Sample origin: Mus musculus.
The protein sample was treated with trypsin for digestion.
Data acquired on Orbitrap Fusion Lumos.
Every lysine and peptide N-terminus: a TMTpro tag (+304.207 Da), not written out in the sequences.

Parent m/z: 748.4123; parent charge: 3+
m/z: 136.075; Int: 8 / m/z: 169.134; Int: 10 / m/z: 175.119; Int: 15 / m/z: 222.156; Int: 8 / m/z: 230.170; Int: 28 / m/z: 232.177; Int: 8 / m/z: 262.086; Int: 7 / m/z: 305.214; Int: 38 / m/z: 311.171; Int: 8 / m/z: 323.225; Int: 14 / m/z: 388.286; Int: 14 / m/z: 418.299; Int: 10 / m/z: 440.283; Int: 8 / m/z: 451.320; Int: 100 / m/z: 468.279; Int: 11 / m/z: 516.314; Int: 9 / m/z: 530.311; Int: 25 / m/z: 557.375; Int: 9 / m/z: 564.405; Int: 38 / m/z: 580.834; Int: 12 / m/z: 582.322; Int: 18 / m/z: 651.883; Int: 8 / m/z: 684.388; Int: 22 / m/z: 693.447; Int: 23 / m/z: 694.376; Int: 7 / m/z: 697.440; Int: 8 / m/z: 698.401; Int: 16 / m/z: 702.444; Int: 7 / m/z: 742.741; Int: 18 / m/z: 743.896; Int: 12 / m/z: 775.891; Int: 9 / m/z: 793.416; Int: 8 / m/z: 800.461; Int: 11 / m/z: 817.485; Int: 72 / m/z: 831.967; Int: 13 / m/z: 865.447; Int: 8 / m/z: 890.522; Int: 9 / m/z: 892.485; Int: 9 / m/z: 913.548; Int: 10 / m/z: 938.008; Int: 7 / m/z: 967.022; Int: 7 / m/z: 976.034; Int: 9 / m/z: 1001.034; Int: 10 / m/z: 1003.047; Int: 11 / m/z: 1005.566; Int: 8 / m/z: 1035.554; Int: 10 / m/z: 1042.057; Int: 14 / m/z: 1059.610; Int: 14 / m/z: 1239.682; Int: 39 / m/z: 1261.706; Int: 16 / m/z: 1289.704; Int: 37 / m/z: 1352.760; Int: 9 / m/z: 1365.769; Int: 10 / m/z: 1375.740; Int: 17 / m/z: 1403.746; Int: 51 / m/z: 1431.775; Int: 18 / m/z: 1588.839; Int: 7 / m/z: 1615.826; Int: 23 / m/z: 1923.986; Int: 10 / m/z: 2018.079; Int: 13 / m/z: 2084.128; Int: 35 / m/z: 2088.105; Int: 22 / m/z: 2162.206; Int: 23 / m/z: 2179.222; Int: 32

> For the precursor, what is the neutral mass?
Subtract 1.00728 from the m/z and multiply the result by 3: 2242.215 Da.

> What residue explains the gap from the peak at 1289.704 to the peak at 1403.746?
The step is 114.042; asparagine (N) has residue mass 114.043 and matches it.

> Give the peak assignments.
451.32 y(1)
564.41 y(2)
693.45 y(3)
817.49 b(4)
1059.61 b(6)
530.31 b(6)++
580.83 b(7)++
1289.70 b(8)
1403.75 b(9)
775.89 b(10)++
890.52 y(5)-CH4SO
557.38 b(2)-NH3
800.46 b(4)-NH3
913.55 b(5)-NH3
1615.83 b(11)-CH4SO
1261.71 a(8)
742.74 precursor-NH3+++
305.21 intact tag

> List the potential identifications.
{"RIQDLETENM(ox)ELK": "99%"}

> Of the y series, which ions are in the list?
y1, y2 and y3.

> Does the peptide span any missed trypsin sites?
Yes; the enzyme missed 1, after R1.